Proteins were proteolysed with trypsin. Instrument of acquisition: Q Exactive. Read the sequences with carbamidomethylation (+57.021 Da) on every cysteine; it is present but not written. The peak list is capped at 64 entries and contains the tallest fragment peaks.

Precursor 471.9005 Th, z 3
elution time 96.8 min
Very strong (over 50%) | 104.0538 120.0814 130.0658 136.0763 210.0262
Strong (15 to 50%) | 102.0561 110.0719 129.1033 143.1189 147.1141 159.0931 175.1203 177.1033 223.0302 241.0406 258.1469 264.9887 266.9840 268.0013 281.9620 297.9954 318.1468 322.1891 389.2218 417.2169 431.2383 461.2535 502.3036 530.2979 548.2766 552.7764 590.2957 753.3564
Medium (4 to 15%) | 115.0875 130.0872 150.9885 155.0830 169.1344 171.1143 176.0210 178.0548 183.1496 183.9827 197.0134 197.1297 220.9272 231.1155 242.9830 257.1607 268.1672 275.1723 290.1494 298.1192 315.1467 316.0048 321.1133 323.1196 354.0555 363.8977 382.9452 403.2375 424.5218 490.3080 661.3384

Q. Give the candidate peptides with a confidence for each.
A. LPGYVMYEWQK (firm)

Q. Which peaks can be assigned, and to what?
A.
- 147.1141: y1
- 275.1723: y2
- 461.2535: y3
- 590.2957: y4
- 753.3564: y5
- 268.1672: b3
- 530.2979: b5
- 661.3384: b6
- 129.1033: y1-H2O
- 130.0872: y1-NH3
- 257.1607: y2-H2O
- 258.1469: y2-NH3
- 183.1496: a2
- 502.3036: a5
- 318.1468: internal-PGY
- 417.2169: internal-PGYV
- 102.0561: immonium E
- 104.0538: immonium M
- 136.0763: immonium Y
- 159.0931: immonium W

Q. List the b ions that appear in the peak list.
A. b3, b5 and b6.